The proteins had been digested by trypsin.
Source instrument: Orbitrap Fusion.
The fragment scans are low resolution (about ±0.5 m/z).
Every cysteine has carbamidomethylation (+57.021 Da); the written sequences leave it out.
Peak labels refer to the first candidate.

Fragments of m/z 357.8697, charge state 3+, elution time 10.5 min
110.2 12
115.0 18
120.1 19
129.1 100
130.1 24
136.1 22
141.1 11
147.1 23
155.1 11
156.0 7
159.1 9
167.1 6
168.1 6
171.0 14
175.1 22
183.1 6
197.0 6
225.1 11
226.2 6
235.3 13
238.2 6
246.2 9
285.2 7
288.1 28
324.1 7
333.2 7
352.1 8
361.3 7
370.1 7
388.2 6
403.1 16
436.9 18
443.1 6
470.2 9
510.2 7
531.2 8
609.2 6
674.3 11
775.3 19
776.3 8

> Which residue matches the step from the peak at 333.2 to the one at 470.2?
The gap is 137.0, which matches histidine (H), residue mass 137.1.

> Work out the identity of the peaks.
y1: 147.1
y2: 246.2
y3: 333.2
y3^2: 167.1
y4: 470.2
y6: 674.3
y7: 775.3
y7^2: 388.2
y8^2: 436.9
y1-H2O: 129.1
b2-NH3: 183.1
b7-H2O^2: 361.3
precursor-H2O^3: 352.1
imm(F): 120.1
y7 isotope: 776.3

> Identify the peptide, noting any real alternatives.
- KAPTGFHSVK [0.99]

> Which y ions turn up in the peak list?
y1, y2, y3, y4, y6, y7 and y8.